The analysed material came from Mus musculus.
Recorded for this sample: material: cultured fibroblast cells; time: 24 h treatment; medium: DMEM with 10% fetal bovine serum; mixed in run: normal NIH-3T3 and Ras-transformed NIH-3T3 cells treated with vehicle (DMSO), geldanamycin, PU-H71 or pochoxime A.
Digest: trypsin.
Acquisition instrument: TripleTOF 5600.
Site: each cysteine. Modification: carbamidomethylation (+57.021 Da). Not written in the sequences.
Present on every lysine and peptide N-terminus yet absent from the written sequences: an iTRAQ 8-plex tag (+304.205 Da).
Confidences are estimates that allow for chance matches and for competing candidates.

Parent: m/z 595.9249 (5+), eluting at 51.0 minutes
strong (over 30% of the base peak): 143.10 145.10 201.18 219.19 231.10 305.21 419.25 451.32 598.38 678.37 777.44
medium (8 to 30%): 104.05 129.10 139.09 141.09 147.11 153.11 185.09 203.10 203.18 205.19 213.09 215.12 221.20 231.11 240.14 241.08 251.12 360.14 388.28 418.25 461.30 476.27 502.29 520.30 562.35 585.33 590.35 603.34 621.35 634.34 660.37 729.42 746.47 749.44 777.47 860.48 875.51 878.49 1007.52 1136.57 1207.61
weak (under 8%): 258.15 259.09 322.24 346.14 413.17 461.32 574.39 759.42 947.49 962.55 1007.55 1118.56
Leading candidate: NTTGVTEEALKEFSMMFK
Probability correct: 99%
Modifications: only the fixed ones; Chemical formula: C111[13C]21H215N30[15N]3O39S2; Calculated monoisotopic mass: 2974.5912 Da; Precursor error: -1.0 ppm; Source protein: Spectrin alpha chain, non-erythrocytic 1 (Sptan1, P16546)
Peak assignments: imm(M) = 104.05, internal TT-18 = 185.09, internal TT = 203.10, internal TE-18 = 213.09, internal TE = 231.10, internal EE-18 = 241.08, internal EE = 259.09, whole tag = 305.21, internal TEE = 360.14, b1 = 419.25, y1 = 451.32, b2-18 = 502.29, b2 = 520.30, internal KE = 562.35, y2 = 598.38, b3-18 = 603.34, b3 = 621.35, b4-18 = 660.37, b4 = 678.37, y3 = 729.42, internal EALK = 746.47, a5 = 749.44, b5-18 = 759.42, b5 = 777.44, y4 = 860.48, b6 = 878.49, y5 = 947.49, b7 = 1007.52, b8-18 = 1118.56, b8 = 1136.57, b9 = 1207.61